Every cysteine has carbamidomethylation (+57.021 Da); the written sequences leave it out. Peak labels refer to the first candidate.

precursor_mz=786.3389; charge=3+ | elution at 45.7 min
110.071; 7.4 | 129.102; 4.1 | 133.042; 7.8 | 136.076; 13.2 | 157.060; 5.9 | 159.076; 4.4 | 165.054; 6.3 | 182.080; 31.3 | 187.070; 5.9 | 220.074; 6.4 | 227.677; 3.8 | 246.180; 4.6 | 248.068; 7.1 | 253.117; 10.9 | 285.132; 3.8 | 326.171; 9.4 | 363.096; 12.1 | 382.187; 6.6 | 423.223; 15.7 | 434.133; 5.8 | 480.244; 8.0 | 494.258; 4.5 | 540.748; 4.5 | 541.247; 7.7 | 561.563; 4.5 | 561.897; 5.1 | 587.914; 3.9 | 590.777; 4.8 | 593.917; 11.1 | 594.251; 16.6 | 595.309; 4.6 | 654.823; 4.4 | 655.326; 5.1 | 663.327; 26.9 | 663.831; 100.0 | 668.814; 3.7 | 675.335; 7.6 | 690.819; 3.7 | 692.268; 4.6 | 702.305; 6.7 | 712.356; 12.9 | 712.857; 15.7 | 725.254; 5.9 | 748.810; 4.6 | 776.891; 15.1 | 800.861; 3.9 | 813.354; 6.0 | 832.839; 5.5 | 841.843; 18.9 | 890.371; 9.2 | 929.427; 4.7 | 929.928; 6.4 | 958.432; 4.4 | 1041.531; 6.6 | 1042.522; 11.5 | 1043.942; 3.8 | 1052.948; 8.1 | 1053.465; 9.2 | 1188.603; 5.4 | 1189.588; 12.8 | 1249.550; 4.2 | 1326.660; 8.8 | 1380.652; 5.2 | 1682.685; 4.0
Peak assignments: 182.080 (y1 +Y), 253.117 (y2 +A), 675.335 (y6), 248.068 (b2 +CS), 363.096 (b3 +D), 434.133 (b4 +A), 725.254 (b7 +AGY), 692.268 (b13++), 748.810 (b14++ +L), 1682.685 (b16 +EG), 841.843 (b16++), 890.371 (b17++ +P), 1052.948 (b20++ +PLD), 1380.652 (y13-H2O), 690.819 (y13-H2O++), 832.839 (b16-H2O++), 1043.942 (b20-H2O++), 133.042 (a1), 220.074 (a2), 326.171 (int PLD), 423.223 (int PPLD), 494.258 (int PPLDA), 110.071 (immonium H), 136.076 (immonium Y)
Shortlist:
* CSDAAGYPHATHDLEGPPLDAY (90%)
Mods: only the fixed ones
Formula: C102H145N27O36S
Monoisotopic mass: 2356.0066 Da
Precursor mass error: -5.0 ppm
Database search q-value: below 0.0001
Measured neutral mass: 2355.995 Da
Peptide ends: one end was not made by the enzyme
Residues whose order the peaks leave open: C1-S2, A5-Y7, P8-D13, E15-G16, P18-D20

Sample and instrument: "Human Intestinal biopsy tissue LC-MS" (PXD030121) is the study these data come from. The sample was prepared from Homo sapiens. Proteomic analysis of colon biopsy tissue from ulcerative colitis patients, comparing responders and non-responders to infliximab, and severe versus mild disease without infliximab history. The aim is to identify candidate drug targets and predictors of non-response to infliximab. Proteolysis: trypsin. Which instrument and fragmentation? Orbitrap Exploris 480 and HCD.